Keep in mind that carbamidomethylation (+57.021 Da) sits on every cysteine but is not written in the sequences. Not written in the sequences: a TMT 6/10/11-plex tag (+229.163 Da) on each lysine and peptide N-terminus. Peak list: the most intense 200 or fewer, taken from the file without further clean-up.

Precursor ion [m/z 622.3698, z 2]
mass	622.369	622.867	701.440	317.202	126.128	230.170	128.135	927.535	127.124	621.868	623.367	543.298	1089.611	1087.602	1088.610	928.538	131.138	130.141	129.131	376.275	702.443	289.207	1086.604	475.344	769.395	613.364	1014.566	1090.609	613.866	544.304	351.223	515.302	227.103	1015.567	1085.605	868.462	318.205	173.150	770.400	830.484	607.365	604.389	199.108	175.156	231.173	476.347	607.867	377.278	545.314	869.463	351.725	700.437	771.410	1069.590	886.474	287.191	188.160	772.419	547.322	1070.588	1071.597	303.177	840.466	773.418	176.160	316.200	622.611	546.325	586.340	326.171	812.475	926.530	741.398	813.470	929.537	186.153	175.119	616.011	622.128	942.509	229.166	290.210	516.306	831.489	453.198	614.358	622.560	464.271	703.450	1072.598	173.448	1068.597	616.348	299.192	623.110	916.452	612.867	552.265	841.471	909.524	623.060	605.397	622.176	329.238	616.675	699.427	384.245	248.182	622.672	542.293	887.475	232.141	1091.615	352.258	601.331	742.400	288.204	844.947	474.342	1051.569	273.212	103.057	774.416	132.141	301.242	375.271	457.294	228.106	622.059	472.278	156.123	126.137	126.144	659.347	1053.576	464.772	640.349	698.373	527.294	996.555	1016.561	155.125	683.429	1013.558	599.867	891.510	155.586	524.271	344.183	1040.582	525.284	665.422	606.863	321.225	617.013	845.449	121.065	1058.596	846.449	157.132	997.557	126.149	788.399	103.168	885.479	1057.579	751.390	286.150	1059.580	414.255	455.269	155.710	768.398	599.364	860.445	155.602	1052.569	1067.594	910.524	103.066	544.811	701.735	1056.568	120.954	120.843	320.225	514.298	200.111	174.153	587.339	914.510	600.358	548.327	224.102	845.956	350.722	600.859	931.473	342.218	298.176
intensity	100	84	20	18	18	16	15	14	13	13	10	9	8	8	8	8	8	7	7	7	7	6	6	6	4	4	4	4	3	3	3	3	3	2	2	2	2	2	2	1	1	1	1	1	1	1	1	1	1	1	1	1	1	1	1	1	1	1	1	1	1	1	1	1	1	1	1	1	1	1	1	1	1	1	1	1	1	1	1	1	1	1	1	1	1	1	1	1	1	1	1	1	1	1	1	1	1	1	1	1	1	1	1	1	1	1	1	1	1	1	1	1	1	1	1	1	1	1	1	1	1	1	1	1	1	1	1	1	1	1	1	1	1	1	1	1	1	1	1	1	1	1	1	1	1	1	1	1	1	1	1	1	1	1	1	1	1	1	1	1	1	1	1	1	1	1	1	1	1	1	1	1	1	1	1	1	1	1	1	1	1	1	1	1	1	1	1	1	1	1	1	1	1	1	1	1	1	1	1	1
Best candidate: SPEPEVK, very strong, 99%
Molecular formula: C50[13C]8H96N10[15N]2O17 | Intensity explained: 62% | Backbone bonds with an ion: 6 of 6 | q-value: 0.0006 | Taxon: Arabidopsis thaliana | Neutral mass: 1242.725 Da
Annotation: 126.128 reporter ion, 127.124 reporter ion, 128.135 reporter ion, 129.131 reporter ion, 130.141 reporter ion, 131.138 reporter ion, 132.141 reporter ion isotope, 199.108 int. PE-28, 200.111 int. PE-28 isotope, 227.103 int. PE, 228.106 int. PE isotope, 230.170 tag ion, 231.173 tag ion isotope, 289.207 a1, 290.210 a1 isotope, 317.202 b1, 318.205 b1 isotope, 326.171 int. PEV, 342.218 y4-18(2+), 351.223 y4(2+), 351.725 y4(2+) isotope, 376.275 y1, 377.278 y1 isotope, 414.255 b2, 453.198 int. PEPE, 455.269 y6-18(2+), 464.271 y6(2+), 464.772 y6(2+) isotope, 475.344 y2, 476.347 y2 isotope, 515.302 a3, 516.306 a3 isotope, 525.284 b3-18, 543.298 b3, 544.304 b3 isotope, 552.265 int. PEPEV, 604.389 y3, 605.397 y3 isotope, 613.364 precursor-18(2+), 613.866 precursor-18(2+) isotope, 622.369 precursor(2+), 640.349 b4, 683.429 y4-18, 701.440 y4, 702.443 y4 isotope, 703.450 y4 2nd isotope, 741.398 a5, 742.400 a5 isotope, 751.390 b5-18, 769.395 b5, 770.400 b5 isotope, 771.410 b5 2nd isotope, 772.419 b5 3rd isotope, 812.475 y5-18, 830.484 y5, 831.489 y5 isotope, 840.466 a6, 841.471 a6 isotope, 868.462 b6, 869.463 b6 isotope, 909.524 y6-18, 910.524 y6-18 isotope, 927.535 y6, 928.538 y6 isotope, 929.537 y6 2nd isotope

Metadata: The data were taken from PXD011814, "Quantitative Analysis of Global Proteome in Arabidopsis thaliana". Sample: Arabidopsis thaliana. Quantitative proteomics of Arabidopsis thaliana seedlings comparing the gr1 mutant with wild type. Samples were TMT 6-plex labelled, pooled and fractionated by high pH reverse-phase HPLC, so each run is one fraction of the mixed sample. Recorded for this sample: material: seedling. Enzymatic digestion was performed using trypsin. Measured on Q Exactive (HCD).